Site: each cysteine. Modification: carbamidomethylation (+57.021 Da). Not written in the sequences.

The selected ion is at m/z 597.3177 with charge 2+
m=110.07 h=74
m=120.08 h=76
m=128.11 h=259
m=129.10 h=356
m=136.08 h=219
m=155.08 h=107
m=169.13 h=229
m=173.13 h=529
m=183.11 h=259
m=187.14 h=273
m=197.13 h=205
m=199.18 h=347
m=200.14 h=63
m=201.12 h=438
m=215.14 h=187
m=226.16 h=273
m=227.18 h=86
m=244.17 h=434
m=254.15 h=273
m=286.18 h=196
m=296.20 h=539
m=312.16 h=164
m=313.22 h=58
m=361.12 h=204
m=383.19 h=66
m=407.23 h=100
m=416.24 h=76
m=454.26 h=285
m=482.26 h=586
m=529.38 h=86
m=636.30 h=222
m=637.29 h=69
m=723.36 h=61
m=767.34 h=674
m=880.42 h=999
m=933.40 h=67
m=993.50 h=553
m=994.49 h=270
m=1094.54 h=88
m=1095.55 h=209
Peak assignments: 244.17 y(2) +PK | 407.23 y(3) +Y | 636.30 y(5) +ND | 767.34 y(6) +M | 880.42 y(7) +L | 993.50 y(8) +I | 201.12 b(2) +VT | 129.10 y(1)-H2O | 226.16 y(2)-H2O | 183.11 b(2)-H2O | 296.20 b(3)-H2O | 173.13 a(2) | 187.14 internal TI-CO | 197.13 internal TI-H2O | 199.18 internal IL-CO | 215.14 internal TI | 227.18 internal IL | 361.12 internal MND | 136.08 imm Y
ID: VTILMNDYPK - 65%; or VTIIMNDYPK - 35%
Measured neutral mass: 1192.621 Da

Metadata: The sample is from Homo sapiens. Sample details: strain: SUP-B15; material: cells; extract: HLA class I bound peptides (immunoprecipitation); method: Q Exactive. The method of fragmentation was HCD.